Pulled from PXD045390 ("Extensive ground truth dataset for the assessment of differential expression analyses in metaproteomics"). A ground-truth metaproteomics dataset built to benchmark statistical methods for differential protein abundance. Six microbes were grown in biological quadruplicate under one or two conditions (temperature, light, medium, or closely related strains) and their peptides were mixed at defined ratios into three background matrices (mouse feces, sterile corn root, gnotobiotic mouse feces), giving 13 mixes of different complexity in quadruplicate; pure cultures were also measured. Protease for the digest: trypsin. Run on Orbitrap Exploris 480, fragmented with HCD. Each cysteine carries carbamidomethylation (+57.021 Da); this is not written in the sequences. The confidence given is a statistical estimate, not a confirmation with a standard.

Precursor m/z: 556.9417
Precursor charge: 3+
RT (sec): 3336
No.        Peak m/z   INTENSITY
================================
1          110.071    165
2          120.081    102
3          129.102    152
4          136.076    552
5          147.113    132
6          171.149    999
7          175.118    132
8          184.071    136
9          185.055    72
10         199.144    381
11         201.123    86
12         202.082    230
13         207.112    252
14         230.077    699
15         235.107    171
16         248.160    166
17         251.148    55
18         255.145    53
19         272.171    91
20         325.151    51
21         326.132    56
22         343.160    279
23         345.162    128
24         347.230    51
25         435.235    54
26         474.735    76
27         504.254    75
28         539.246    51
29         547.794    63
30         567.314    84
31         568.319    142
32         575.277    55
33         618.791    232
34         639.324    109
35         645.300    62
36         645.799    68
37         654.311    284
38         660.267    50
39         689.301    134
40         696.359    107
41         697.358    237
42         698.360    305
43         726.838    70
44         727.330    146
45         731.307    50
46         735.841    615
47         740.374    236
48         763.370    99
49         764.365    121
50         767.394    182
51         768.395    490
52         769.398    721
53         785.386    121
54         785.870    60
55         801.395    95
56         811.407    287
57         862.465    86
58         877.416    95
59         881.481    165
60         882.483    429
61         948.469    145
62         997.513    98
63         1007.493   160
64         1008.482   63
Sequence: VVYASSNHATGFYPR
ID confidence: near certain, 99%
Modifications: none; Molecular formula: C76H109N21O22; Monoisotopic mass: 1667.8056 Da; Explained intensity: 48%; Cleavages seen: 11 of 14; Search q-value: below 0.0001
Peak identities:
- 110.07: Imm-H
- 120.08: Imm-F
- 136.08: Imm-Y
- 171.15: a2
- 175.12: y1
- 184.07: int. SN-H2O
- 199.14: b2
- 202.08: int. SN
- 207.11: int. YA-CO
- 235.11: int. YA
- 255.15: y2-NH3
- 272.17: y2
- 435.24: y3
- 474.74: y8++
- 575.28: y10++
- 618.79: y11++
- 639.32: y5
- 645.30: y12-H2O++
- 645.80: y12-NH3++
- 654.31: y12++
- 726.84: y13-H2O++
- 727.33: y13-NH3++
- 735.84: y13++
- 740.37: y6
- 811.41: y7
- 948.47: y8